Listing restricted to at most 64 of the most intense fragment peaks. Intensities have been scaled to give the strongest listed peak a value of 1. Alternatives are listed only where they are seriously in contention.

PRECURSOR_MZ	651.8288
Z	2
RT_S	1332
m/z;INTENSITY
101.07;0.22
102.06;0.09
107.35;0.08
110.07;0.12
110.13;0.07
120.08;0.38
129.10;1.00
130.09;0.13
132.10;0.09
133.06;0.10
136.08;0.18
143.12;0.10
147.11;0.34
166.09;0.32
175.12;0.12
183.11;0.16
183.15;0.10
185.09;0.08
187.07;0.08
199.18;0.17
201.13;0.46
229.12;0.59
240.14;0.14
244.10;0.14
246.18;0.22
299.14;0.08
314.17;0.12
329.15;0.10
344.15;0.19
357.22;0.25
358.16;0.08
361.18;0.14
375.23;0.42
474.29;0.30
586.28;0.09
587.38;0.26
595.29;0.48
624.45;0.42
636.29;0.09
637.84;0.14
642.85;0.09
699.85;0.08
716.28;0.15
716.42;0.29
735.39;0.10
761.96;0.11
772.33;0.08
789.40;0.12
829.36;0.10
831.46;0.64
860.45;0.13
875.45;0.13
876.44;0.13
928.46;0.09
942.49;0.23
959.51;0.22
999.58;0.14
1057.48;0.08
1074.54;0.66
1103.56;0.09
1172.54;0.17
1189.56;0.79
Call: LDDQDELVEVK
Estimated confidence: 0.99
Runners-up: nothing close
Modifications: none
Monoisotopic mass: 1301.6351 Da
From protein: DNA gyrase subunit A (gyrA, A0A1M6D0Y0)
Protein positions: 642-652
Order not shown by the fragments: none
Fragment assignments:
101.07  immonium Q
102.06  immonium E
129.10  y1-H2O
130.09  y1-NH3
147.11  y1
201.13  a2
229.12  b2
244.10  int DQ
246.18  y2
344.15  b3
357.22  y3-H2O
358.16  int DEL
375.23  y3
474.29  y4
586.28  y10-H2O++
587.38  y5
595.29  y10++
716.28  b6
716.42  y6
829.36  b7
831.46  y7
942.49  y8-NH3
959.51  y8
1057.48  b9
1074.54  y9
1172.54  y10-NH3
1189.56  y10

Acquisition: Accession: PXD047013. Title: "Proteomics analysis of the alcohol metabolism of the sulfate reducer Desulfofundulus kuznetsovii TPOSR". Derived from Desulfofundulus sp. TPOSR. Sample conditions: strain: TPOSR (DSM 110707); genome: GCF_011393055.1; material: cells; time: mid-exponential phase. Protein cleavage by trypsin. MS2 spectra: HCD, acquired on Orbitrap Exploris 480.